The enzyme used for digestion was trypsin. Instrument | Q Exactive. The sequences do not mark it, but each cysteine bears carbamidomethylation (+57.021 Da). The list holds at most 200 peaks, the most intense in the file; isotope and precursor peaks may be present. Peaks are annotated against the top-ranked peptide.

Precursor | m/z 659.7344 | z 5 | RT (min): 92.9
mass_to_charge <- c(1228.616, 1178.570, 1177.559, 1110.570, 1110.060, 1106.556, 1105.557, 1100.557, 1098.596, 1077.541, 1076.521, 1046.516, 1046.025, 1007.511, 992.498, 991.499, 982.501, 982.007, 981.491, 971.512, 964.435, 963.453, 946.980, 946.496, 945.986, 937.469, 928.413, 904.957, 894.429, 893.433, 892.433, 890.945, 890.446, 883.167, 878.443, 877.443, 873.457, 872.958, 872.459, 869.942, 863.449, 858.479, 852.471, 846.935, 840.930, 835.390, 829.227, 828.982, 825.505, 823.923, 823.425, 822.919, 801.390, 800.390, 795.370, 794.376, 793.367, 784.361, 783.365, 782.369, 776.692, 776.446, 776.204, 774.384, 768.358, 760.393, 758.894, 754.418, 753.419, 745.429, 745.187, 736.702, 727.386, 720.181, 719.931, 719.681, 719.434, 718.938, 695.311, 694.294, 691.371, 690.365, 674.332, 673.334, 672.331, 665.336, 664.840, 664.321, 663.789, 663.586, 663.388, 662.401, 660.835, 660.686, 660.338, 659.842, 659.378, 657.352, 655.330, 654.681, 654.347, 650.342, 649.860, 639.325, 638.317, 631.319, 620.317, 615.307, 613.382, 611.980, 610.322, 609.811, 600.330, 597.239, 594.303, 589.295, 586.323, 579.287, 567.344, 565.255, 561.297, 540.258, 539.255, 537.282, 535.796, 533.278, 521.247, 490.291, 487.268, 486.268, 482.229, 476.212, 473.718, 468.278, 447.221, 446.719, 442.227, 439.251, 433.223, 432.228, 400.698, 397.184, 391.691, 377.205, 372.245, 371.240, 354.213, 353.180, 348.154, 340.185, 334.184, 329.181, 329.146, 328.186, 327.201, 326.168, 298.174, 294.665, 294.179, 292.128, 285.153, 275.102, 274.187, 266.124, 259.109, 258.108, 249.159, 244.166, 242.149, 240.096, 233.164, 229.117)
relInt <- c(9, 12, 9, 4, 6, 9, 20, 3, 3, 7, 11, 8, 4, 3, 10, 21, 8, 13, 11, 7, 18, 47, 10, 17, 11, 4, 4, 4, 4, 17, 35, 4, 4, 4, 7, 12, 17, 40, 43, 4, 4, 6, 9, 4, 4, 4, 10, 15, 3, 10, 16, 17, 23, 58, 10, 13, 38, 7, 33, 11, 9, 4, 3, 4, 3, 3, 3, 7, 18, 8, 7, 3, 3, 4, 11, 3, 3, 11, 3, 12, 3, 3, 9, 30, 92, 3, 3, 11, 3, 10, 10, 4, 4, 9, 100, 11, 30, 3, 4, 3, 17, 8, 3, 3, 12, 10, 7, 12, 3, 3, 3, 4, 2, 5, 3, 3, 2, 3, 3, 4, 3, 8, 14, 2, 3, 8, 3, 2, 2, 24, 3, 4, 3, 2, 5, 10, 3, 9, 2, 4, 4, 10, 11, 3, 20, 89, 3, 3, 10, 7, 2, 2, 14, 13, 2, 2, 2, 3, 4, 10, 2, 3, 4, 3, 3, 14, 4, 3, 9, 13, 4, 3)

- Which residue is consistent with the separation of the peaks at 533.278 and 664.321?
  Difference 131.043, in line with methionine (M) (residue mass 131.040).

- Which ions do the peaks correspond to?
  m/z 229.117: int(EV)
m/z 240.096: int(EQ-18)
m/z 242.149: int(QL)
m/z 258.108: int(EQ)
m/z 259.109: int(EQ) isotope
m/z 266.124: int(HQ)
m/z 274.187: y2
m/z 292.128: int(YQ)
m/z 328.186: int(EVV)
m/z 329.146: int(AEQ)
m/z 334.184: b3
m/z 340.185: int(PLE)
m/z 348.154: int(FAE)
m/z 354.213: y3-17
m/z 371.240: y3
m/z 372.245: y3 isotope
m/z 391.691: y7-18^2
m/z 397.184: b7^2
m/z 400.698: y7^2
m/z 439.251: int(PLEV)
m/z 442.227: int(AEQL)
m/z 446.719: b8^2
m/z 447.221: int(EVFA)
m/z 468.278: int(EKPL)
m/z 473.718: y8-17^2
m/z 476.212: int(FAEQ)
m/z 482.229: y8^2
m/z 486.268: y4
m/z 487.268: y4 isotope
m/z 533.278: b5
m/z 565.255: int(PHQAM)
m/z 586.323: int(PLEVF)
m/z 589.295: b11^2
m/z 615.307: y5
m/z 664.321: b6
m/z 672.331: y6
m/z 673.334: y6 isotope
m/z 674.332: y6 2nd isotope
m/z 694.294: int(PHQAME)
m/z 782.369: y7-18
m/z 783.365: y7-17
m/z 793.367: b7
m/z 794.376: b7 isotope
m/z 800.390: y7
m/z 801.390: y7 isotope
m/z 822.919: b15^2
m/z 823.425: b15^2 isotope
m/z 823.923: b15^2 2nd isotope
m/z 863.449: b16-18^2
m/z 872.459: b16^2
m/z 872.958: b16^2 isotope
m/z 873.457: b16^2 2nd isotope
m/z 890.446: y15^2
m/z 890.945: y15^2 isotope
m/z 892.433: b8
m/z 893.433: b8 isotope
m/z 894.429: b8 2nd isotope
m/z 937.469: b17-17^2
m/z 945.986: b17^2
m/z 946.496: b17^2 isotope
m/z 963.453: y8
m/z 981.491: b18^2
m/z 991.499: b9
m/z 992.498: b9 isotope
m/z 1046.025: b19^2
m/z 1076.521: y9
m/z 1110.060: b20^2
m/z 1110.570: b20^2 isotope
m/z 1177.559: b11
m/z 1178.570: b11 isotope

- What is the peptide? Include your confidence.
  VPHQAMEVVGEKPLEVFAEQLYQGEDPVR
Reliability: 99%
Runners-up: none in contention

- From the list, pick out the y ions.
  y2, y3, y4, y5, y6, y7, y8, y9 and y15.